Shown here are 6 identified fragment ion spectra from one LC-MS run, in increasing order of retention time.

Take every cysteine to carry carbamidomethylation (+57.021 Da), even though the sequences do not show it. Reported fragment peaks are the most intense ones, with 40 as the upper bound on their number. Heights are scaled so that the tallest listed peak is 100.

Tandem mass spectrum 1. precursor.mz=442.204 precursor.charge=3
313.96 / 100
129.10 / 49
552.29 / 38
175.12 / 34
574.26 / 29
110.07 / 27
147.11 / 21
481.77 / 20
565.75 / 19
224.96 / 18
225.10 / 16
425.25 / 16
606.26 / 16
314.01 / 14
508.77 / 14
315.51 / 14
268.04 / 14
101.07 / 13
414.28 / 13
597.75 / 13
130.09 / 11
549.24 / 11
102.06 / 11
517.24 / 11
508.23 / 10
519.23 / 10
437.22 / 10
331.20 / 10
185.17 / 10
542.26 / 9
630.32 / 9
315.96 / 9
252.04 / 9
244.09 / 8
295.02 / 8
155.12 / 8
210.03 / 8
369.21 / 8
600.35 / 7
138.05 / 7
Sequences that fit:
#1 LNEEQKM(+15.99)NM(+15.99)R (0.90)
Modifications: oxidation on M7 and oxidation on M9
Formula: C51H89N17O20S2
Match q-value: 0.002
Labelled peaks: {"175.12": "y1", "549.24": "y8 2+", "606.26": "y9 2+", "519.23": "y4-CH4SO", "517.24": "y8-CH4SO 2+", "574.26": "y9-CH4SO 2+", "597.75": "y9-NH3 2+", "101.07": "immonium Q", "102.06": "immonium E"}

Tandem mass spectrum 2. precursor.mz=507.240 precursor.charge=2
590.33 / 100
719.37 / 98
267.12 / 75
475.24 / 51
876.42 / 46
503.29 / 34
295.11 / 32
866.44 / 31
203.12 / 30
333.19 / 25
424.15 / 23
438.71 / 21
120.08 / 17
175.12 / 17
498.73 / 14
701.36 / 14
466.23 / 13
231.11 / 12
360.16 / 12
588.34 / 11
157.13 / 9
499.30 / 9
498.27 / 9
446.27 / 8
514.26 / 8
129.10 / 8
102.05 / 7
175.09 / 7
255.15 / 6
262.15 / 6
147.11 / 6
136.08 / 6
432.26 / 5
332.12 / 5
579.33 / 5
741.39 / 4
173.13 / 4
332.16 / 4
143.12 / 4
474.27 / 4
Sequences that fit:
#1 M(+15.99)FESGIASR (0.99)
Modifications: oxidation on M1
Formula: C42H68N12O15S
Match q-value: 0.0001
Labelled peaks: {"175.12": "y1", "262.15": "y2", "333.19": "y3", "446.27": "y4", "503.29": "y5", "590.33": "y6", "719.37": "y7", "866.44": "y8", "295.11": "b2", "424.15": "b3", "701.36": "y7-H2O", "231.11": "b2-CH4SO", "360.16": "b3-CH4SO", "267.12": "a2", "475.24": "precursor-CH4SO 2+", "498.73": "precursor-NH3 2+", "102.05": "immonium E", "120.08": "immonium F"}

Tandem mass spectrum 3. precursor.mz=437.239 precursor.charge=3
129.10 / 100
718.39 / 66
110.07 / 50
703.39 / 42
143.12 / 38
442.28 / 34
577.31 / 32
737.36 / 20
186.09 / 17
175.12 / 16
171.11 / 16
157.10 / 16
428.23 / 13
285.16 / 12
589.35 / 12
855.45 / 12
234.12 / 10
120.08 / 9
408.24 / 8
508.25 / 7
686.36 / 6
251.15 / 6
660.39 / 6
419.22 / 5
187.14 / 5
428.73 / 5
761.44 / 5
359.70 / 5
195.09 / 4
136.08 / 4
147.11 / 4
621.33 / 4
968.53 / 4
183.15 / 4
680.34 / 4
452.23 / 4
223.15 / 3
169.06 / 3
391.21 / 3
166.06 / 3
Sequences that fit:
#1 GVGQIHPIFADR (0.99)
Modifications: none
Formula: C59H92N18O16
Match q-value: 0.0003
Labelled peaks: {"175.12": "y1", "508.25": "y4", "621.33": "y5", "718.39": "y6", "359.70": "y6 2+", "855.45": "y7", "428.23": "y7 2+", "968.53": "y8", "577.31": "y10 2+", "157.10": "b2", "419.22": "y7-H2O 2+", "129.10": "a2", "186.09": "int GQ", "223.15": "int IH-CO", "251.15": "int IH", "285.16": "int VGQ", "110.07": "immonium H", "120.08": "immonium F"}

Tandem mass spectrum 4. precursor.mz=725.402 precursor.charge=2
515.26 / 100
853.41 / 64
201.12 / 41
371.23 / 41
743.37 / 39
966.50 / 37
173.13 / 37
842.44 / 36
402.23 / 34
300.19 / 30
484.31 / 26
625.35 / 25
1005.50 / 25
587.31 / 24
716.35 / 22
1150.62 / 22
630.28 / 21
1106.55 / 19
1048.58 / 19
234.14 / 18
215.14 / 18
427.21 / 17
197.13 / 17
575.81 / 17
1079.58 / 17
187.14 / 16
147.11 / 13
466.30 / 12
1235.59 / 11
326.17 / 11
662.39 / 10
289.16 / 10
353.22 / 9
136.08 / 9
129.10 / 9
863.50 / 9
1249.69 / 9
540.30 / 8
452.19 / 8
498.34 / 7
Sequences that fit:
#1 SIVALIHEGGAPASK (0.90)
Modifications: none
Formula: C64H108N18O20
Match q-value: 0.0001
Labelled peaks: {"147.11": "y1", "234.14": "y2", "402.23": "y4", "587.31": "y7", "716.35": "y8", "853.41": "y9", "427.21": "y9 2+", "966.50": "y10", "1079.58": "y11", "540.30": "y11 2+", "1150.62": "y12", "575.81": "y12 2+", "1249.69": "y13", "625.35": "y13 2+", "201.12": "b2", "300.19": "b3", "371.23": "b4", "484.31": "b5", "863.50": "b8", "1048.58": "b11", "129.10": "y1-H2O", "353.22": "b4-H2O", "466.30": "b5-H2O", "173.13": "a2"}

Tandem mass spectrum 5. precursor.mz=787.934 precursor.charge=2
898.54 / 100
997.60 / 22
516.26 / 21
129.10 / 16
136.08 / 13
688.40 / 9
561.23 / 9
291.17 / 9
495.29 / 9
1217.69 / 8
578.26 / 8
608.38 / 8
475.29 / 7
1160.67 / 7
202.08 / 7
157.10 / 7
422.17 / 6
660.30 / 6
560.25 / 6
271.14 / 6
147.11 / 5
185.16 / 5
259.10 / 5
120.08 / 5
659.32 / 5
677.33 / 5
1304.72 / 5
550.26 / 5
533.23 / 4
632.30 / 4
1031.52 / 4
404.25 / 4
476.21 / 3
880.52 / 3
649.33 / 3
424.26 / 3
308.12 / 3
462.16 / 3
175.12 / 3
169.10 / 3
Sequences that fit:
#1 GVNSGYVPLGGVAISGK (0.90)
Modifications: none
Formula: C70H115N19O22
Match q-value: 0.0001
Labelled peaks: {"147.11": "y1", "291.17": "y3", "404.25": "y4", "475.29": "y5", "688.40": "y8", "898.54": "y10", "997.60": "y11", "1160.67": "y12", "1217.69": "y13", "1304.72": "y14", "157.10": "b2", "271.14": "b3", "578.26": "b6", "677.33": "b7", "880.52": "y10-H2O", "560.25": "b6-H2O", "561.23": "b6-NH3", "659.32": "b7-H2O", "660.30": "b7-NH3", "129.10": "a2", "550.26": "a6", "649.33": "a7", "202.08": "int NS", "259.10": "int NSG", "308.12": "int SGY", "422.17": "int NSGY", "424.26": "int PLGGV", "495.29": "int PLGGVA", "136.08": "immonium Y"}

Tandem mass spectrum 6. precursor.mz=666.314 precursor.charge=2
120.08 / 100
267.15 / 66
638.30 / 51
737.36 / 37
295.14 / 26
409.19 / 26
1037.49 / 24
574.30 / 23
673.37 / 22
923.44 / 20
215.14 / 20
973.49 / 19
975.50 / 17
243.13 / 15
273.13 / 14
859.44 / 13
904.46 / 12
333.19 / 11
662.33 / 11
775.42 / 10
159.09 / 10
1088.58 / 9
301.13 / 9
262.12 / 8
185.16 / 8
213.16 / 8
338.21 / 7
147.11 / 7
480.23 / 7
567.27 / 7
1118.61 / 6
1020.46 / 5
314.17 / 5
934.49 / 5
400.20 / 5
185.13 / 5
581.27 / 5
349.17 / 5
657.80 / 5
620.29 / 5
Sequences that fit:
#1 FFNWVGTM(+15.99)WK (0.99)
Modifications: oxidation on M8
Formula: C66H86N14O14S
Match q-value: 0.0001
Labelled peaks: {"147.11": "y1", "333.19": "y2", "480.23": "y3", "581.27": "y4", "638.30": "y5", "737.36": "y6", "923.44": "y7", "1037.49": "y8", "295.14": "b2", "409.19": "b3", "574.30": "y5-CH4SO", "620.29": "y5-H2O", "673.37": "y6-CH4SO", "859.44": "y7-CH4SO", "973.49": "y8-CH4SO", "1020.46": "y8-NH3", "267.15": "a2", "657.80": "precursor-NH3 2+", "262.12": "int FN", "273.13": "int NW-CO", "301.13": "int NW", "400.20": "int NWV", "120.08": "immonium F", "159.09": "immonium W"}

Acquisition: The digesting enzyme was trypsin. MS2 spectra: HCD, acquired on Orbitrap Exploris 480.